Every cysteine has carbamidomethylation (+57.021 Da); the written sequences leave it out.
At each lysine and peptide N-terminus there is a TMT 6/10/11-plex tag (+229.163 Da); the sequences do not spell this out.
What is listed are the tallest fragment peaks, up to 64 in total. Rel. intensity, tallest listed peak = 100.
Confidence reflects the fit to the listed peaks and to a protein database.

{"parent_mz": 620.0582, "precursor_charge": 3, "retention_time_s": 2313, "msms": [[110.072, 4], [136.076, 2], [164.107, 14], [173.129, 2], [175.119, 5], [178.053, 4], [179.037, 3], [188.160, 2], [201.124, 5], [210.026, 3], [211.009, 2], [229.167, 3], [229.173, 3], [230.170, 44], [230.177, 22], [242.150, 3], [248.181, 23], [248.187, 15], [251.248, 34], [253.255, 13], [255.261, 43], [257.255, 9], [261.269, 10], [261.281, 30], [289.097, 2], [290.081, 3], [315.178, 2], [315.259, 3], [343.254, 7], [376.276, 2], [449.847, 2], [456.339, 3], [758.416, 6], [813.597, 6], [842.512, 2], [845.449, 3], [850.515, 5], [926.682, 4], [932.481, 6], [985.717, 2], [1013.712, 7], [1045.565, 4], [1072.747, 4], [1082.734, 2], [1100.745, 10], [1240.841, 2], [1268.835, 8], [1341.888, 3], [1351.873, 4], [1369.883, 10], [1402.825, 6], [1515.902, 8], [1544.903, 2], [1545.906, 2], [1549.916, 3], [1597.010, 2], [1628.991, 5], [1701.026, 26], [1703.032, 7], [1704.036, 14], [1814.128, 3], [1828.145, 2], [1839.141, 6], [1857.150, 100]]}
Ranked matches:
  LIKLSSPATLNSR | firm
Elemental formula: C77[13C]8H150N20[15N]2O23 | Calculated monoisotopic mass: 1857.1453 Da | Bonds covered: 10 of 12 | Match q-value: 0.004 | Peptide ends: one end was not made by the enzyme | Stretches of unproven order: P7-A8, L10-N11
Ion assignments:
| m/z | ion |
|---|---|
| 175.119 | y1 |
| 758.416 | y7 |
| 845.449 | y8 |
| 932.481 | y9 |
| 1045.565 | y10 |
| 1402.825 | y11 |
| 1515.902 | y12 |
| 343.254 | b1 |
| 456.339 | b2 |
| 813.597 | b3 |
| 926.682 | b4 |
| 1013.712 | b5 |
| 1100.745 | b6 |
| 1268.835 | b8 |
| 1369.883 | b9 |
| 1597.010 | b11 |
| 1082.734 | b6-H2O |
| 1351.873 | b9-H2O |
| 315.259 | a1 |
| 985.717 | a5 |
| 1072.747 | a6 |
| 1240.841 | a8 |
| 1341.888 | a9 |
| 230.170 | intact tag |

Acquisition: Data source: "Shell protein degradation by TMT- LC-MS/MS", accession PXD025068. Sample from Spondylus gaederopus. The study examines how mineral-bound (intracrystalline) proteins from the Spondylus gaederopus mollusc shell degrade. Shell powder was artificially aged by heating at 110 °C for 0 to 240 h. The time points were labelled with TMT 11-plex and pooled into one run to follow degradation and find peptide bonds prone to hydrolysis. Sample details: material: shell powder; extract: intracrystalline proteins, acid-soluble and acid-insoluble matrix combined; treatment: artificial ageing by heating at 110 °C; tmt channels: heating times 0, 1, 2, 4, 8, 16, 24, 48, 96, 240 h plus blank. The peptides result from digestion with trypsin. The instrument used was Q Exactive HF.